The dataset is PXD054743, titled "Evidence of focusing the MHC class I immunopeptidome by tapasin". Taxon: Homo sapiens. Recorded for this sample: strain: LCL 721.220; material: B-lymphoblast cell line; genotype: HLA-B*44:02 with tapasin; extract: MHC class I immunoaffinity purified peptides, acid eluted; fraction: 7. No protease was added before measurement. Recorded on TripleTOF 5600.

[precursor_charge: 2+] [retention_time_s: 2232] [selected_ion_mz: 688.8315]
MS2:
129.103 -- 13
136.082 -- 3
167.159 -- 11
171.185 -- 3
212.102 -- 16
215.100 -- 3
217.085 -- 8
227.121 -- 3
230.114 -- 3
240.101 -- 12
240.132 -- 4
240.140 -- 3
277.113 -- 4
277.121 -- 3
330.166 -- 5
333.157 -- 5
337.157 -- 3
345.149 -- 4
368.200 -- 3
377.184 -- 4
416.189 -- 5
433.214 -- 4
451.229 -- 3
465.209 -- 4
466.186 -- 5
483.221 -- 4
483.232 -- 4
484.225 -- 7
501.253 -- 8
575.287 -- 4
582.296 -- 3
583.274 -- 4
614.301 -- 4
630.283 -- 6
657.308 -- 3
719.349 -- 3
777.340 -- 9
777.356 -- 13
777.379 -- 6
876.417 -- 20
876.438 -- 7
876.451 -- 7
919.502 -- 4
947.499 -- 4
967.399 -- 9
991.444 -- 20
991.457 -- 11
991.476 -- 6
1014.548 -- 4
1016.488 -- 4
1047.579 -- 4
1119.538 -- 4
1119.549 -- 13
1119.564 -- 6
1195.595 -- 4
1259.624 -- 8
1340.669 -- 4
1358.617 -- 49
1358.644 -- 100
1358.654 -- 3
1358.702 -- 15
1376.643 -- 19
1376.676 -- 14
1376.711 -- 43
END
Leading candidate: QEKDVFERYY
Match probability: 99%
PTMs: none; Formula: C63H89N15O20; Error: +5.5 ppm; Matched intensity: 21%; Backbone bonds with an ion: 8 of 9; From protein: Cullin-3 (CUL3, Q13618); Position in protein: 423-432; Taxon: Homo sapiens; Measured neutral mass: 1375.648 Da
Peaks accounted for: a2 230.114 | b2-H2O 240.101 | y2 345.149 | b3-H2O 368.200 | b4-H2O 483.221 | y3-NH3 484.225 | y3 501.253 | b5-H2O 582.296 | b5-NH3 583.274 | y4 630.283 | y5 777.356 | b7 876.417 | y6 876.438 | y7 991.457 | y8 1119.549 | b9 1195.595